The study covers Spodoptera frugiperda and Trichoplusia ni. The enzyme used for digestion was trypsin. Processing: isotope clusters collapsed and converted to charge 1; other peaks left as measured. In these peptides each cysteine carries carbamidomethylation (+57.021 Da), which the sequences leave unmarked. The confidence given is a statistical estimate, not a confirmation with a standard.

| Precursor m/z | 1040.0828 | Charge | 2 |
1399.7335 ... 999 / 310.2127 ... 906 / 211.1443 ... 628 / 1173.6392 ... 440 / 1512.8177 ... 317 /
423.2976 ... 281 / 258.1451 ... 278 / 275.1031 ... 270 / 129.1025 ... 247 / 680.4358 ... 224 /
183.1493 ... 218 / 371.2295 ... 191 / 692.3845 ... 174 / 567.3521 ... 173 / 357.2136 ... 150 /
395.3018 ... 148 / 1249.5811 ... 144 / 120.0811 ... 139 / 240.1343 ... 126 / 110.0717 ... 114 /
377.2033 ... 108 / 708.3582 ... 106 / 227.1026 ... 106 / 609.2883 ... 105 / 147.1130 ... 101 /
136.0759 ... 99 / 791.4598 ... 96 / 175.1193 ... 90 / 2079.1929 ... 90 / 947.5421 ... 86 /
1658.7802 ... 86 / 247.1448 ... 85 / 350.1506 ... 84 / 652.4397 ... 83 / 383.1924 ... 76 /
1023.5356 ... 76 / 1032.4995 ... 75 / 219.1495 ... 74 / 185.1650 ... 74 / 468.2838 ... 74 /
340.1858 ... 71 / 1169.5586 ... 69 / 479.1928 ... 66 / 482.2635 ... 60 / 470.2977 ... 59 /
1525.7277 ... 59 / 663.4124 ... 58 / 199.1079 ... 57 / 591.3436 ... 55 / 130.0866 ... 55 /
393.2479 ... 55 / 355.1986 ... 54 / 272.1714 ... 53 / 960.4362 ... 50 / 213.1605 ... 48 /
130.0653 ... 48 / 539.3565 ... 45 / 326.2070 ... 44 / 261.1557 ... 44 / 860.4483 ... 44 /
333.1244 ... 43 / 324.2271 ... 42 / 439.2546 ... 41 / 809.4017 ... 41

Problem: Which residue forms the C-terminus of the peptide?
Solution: Lysine [K].

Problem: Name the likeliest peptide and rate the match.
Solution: KEPLVLPEPEGVVTTLTEK
Match probability: 99%

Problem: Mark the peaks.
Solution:
y1-H2O	129.1025
y1-NH3	130.0866
y1	147.1130
b2-H2O	240.1343
b2	258.1451
int PLV	310.2127
int EPL	340.1858
b3	355.1986
int GVVT	357.2136
y3	377.2033
int PEGV	383.1924
int PLVL	423.2976
int EPLV	439.2546
b4	468.2838
int PEGVV	482.2635
a5	539.3565
b5	567.3521
int PEPEGV	609.2883
a6	652.4397
b6-NH3	663.4124
b6	680.4358
y6	692.3845
y7	791.4598
y9	947.5421
y11	1173.6392
y13	1399.7335
y14	1512.8177

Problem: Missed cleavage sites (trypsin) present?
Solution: Total missed: 1 (after K1).

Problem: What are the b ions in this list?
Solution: b2, b3, b4, b5 and b6.

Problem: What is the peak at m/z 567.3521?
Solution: m/z 567.3521 is identified as b5, representing the first 5 residues (KEPLV), charge 1+.